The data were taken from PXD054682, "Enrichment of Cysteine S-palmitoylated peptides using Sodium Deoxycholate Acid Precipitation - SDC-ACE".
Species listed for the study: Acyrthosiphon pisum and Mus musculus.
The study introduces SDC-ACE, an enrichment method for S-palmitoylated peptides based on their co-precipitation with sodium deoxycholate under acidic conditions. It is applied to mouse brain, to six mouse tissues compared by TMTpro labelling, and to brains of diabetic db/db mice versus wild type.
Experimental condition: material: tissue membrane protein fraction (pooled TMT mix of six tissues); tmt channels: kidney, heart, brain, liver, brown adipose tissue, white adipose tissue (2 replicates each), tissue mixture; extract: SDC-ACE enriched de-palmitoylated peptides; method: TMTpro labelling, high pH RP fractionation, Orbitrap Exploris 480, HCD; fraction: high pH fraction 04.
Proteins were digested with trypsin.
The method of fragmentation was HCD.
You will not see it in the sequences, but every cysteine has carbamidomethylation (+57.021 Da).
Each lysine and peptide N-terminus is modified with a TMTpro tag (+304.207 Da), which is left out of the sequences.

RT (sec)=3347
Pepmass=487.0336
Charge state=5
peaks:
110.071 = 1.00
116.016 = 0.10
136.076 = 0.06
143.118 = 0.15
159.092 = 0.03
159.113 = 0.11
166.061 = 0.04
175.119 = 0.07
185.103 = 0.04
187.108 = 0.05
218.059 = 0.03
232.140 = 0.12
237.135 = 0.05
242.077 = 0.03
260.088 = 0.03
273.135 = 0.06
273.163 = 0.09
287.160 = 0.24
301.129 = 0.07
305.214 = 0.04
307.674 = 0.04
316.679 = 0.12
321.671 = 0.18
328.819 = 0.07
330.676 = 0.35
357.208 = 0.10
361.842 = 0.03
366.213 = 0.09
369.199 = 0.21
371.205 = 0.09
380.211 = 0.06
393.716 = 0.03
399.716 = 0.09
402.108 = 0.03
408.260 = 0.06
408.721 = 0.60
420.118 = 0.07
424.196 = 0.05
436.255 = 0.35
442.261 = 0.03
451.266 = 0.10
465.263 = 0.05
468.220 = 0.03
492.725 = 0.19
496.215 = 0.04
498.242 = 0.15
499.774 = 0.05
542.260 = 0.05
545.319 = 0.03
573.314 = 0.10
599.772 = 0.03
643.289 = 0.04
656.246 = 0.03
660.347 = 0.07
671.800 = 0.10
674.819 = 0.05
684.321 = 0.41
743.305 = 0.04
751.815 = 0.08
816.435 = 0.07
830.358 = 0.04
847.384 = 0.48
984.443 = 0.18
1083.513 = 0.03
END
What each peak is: 175.119: y1; 232.140: y2; 369.199: y3; 185.103: y3^2+; 498.242: y4; 684.321: y5; 847.384: y6; 424.196: y6^2+; 984.443: y7; 492.725: y7^2+; 328.819: y7^3+; 1083.513: y8; 542.260: y8^2+; 361.842: y8^3+; 599.772: y9^2+; 643.289: y10^2+; 671.800: y11^2+; 751.815: y12^2+; 436.255: b1; 573.314: b2; 287.160: b2^2+; 660.347: b3; 330.676: b3^2+; 380.211: b4^2+; 816.435: b5; 408.721: b5^2+; 465.263: b6^2+; 674.819: b10^2+; 830.358: y6-NH3; 743.305: y12-NH3^2+; 321.671: b3-H2O^2+; 371.205: b4-H2O^2+; 399.716: b5-H2O^2+; 408.260: a1; 545.319: a2; 159.113: internal-SV-CO; 187.108: internal-SV; 218.059: internal-CG; 237.135: internal-VH; 242.077: internal-GSD-H2O; 260.088: internal-GSD; 273.135: internal-HY-CO; 301.129: internal-HY; 420.118: internal-CGSD; 110.071: imm(H); 136.076: imm(Y); 159.092: imm(W); 305.214: cleaved tag
Hits:
#1 MHSVGICGSDVHYWEHGR 99%
Modified residues: only the fixed ones
Precursor error: +1.4 ppm
Bonds covered: 17 of 17
Source protein: Sorbitol dehydrogenase (Sord, Q64442)